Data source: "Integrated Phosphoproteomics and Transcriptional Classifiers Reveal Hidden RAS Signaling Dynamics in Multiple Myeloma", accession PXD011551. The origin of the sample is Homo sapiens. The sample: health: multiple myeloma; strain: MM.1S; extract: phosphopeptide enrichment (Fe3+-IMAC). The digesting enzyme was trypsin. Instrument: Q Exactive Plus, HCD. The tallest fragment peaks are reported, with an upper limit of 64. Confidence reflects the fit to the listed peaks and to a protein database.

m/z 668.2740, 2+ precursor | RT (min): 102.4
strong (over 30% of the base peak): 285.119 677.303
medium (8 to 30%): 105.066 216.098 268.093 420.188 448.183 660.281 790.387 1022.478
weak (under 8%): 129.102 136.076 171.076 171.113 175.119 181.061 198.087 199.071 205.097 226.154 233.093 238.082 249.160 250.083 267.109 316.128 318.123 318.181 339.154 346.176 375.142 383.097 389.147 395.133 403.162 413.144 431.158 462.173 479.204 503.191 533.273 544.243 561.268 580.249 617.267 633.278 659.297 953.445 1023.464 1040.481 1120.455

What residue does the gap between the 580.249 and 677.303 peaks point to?
Gap: 97.054 | Match: proline (P) | Residue mass: 97.053

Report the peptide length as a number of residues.
A total of 11 residues.

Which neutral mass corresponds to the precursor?
1334.533 Da, obtained as 2 × (m/z − 1.00728).

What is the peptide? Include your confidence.
SQS[Phospho]YIPTSGC[Carbamidomethyl]R (99%)

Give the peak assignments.
y6: 677.30
b3-H3PO4: 285.12
b2: 216.10
b4-H3PO4: 448.18
y9-H3PO4: 1022.48
y7: 790.39
y6-NH3: 660.28
b2-NH3: 199.07
y8: 953.45
y1: 175.12
y6-H2O: 659.30
y4: 479.20
y6^2: 339.15
y5: 580.25
imm. Y: 136.08
b2-H2O: 198.09
b3: 383.10
y4-NH3: 462.17
b5-H3PO4: 561.27
y2-NH3: 318.12
y9: 1120.46
y3-NH3: 375.14
int(PTSGC[Carbamidomethyl]): 503.19

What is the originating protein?
Pleckstrin homology domain-containing family A member 2 (PLEKHA2, Q9HB19), residues 182 to 192.

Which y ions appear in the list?
y1, y4, y5, y6, y7, y8 and y9.